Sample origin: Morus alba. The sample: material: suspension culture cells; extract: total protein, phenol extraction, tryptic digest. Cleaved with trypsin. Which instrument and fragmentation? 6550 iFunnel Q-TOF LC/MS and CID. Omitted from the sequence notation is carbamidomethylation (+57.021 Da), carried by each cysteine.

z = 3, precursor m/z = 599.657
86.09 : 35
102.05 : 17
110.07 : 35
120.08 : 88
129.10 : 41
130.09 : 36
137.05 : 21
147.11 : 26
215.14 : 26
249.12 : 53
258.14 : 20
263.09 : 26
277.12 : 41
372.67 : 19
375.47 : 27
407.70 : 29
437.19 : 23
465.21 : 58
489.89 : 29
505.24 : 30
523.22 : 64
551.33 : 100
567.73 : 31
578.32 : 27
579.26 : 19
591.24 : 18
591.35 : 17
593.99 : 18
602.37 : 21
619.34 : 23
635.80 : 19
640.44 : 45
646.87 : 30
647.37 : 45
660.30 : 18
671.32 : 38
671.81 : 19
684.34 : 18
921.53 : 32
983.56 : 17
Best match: GGFKDTHADDLLAPVLK
Posterior probability: 0.90
Other possibilities: none found
Mods: none | Calculated monoisotopic mass: 1795.9468 Da | Precursor neutral mass: 1795.949 Da
Fragment ions: 120.08 (imm. F), 465.21 (b9²⁺), 640.44 (y6), 129.10 (y1-H2O), 671.32 (b13²⁺), 130.09 (y1-NH3), 110.07 (imm. H), 86.09 (imm. L/I), 505.24 (b5), 646.87 (y12²⁺), 407.70 (b8²⁺), 635.80 (b12²⁺), 579.26 (b11²⁺), 983.56 (y9)